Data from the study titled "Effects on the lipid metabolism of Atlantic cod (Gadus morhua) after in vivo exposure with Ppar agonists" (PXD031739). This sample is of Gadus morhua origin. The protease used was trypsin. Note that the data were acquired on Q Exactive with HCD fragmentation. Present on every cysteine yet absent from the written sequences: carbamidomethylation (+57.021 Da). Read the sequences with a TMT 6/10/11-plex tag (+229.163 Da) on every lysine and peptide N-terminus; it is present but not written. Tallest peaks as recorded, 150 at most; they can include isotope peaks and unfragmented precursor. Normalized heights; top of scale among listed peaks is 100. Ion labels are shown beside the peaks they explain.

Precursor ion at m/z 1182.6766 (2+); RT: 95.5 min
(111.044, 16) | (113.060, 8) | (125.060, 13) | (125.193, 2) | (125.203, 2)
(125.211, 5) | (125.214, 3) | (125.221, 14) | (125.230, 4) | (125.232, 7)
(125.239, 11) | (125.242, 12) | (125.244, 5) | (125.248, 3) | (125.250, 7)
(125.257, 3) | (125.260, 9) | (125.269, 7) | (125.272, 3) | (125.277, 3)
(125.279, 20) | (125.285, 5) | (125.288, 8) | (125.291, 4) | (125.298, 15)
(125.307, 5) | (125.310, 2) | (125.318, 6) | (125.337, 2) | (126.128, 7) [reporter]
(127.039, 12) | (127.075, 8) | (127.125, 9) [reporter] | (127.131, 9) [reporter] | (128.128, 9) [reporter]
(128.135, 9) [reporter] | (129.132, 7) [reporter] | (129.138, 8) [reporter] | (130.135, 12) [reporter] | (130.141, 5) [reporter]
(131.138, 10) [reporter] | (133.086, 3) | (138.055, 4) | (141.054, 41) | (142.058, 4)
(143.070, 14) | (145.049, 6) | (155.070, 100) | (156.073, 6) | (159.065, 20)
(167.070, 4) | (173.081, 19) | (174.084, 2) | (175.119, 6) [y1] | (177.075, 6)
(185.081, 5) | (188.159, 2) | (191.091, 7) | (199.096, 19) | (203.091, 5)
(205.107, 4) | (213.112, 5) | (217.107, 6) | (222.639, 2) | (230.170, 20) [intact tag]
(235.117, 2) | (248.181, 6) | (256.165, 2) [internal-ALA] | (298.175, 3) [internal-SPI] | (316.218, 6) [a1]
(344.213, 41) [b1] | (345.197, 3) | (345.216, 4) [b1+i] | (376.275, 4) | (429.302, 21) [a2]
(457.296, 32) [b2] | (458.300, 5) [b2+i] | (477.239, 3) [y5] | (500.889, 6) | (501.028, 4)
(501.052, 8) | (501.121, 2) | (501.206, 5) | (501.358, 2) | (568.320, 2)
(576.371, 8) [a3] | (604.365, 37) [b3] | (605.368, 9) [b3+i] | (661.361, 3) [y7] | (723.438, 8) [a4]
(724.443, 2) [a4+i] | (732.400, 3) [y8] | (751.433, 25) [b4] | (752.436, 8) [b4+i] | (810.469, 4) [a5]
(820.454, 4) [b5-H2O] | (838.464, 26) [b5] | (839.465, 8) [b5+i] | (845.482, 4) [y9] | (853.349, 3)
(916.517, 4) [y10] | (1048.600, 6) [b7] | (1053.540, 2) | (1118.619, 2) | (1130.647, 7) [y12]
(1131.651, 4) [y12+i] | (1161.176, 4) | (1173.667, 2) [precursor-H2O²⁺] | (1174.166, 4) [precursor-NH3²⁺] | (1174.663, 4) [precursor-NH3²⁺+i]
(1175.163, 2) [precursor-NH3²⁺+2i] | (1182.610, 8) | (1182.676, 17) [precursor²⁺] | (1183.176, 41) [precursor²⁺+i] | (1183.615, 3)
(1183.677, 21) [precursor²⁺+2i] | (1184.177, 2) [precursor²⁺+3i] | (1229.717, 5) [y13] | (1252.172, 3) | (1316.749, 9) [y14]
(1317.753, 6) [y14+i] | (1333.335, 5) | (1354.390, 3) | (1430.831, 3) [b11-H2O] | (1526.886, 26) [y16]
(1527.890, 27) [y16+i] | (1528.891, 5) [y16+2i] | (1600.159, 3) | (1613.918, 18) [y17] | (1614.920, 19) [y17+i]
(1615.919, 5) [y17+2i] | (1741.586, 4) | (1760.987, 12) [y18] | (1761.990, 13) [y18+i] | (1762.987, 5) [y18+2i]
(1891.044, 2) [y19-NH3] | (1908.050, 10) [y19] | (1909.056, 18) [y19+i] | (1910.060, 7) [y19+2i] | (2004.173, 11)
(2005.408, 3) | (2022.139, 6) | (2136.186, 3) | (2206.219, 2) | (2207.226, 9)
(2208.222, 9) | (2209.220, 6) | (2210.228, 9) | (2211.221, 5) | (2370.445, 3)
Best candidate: NIFFSPISVTLALAALSSGAR (99%)
Chemical formula: C106[13C]4H179N26[15N]O30; Monoisotopic mass: 2363.3416 Da; Mass error: -1.2 ppm; Explained intensity: 51%; Bonds covered: 14 of 20; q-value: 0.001; Species: Gadus morhua; Residues whose order the peaks leave open: P6-I7, T10-L11, A15-L16, S17-A20